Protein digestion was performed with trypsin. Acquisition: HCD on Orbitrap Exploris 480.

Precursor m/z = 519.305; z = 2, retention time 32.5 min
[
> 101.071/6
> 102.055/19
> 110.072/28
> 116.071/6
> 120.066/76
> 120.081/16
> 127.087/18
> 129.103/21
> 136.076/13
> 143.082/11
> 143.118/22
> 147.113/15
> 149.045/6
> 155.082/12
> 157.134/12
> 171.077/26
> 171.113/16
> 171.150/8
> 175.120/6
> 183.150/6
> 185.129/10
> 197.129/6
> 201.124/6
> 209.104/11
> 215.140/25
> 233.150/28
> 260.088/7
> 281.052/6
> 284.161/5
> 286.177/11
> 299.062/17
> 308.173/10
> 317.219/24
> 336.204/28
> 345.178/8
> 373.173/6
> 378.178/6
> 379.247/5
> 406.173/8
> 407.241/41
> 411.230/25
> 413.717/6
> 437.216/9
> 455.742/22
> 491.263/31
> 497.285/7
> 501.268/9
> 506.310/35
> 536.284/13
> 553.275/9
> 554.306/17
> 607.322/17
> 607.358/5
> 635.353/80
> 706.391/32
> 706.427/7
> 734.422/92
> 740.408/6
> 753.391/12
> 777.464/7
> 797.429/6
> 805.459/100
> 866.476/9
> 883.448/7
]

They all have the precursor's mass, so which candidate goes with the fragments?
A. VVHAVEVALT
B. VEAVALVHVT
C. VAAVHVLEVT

Option A.

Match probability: 99%
Peak labels:
102.055: y1-H2O
110.072: imm H
120.066: y1
143.118: internal AV-CO
157.134: internal AL-CO
171.113: internal AV
171.150: a2
185.129: internal AL
209.104: internal HA
215.140: y2-H2O
233.150: y2
286.177: y3-H2O
308.173: internal VHA
336.204: b3
379.247: a4
407.241: b4
411.230: y8-H2O++
437.216: internal HAVE
506.310: b5
607.358: a6
635.353: b6
706.427: a7
734.422: b7
777.464: a8
805.459: b8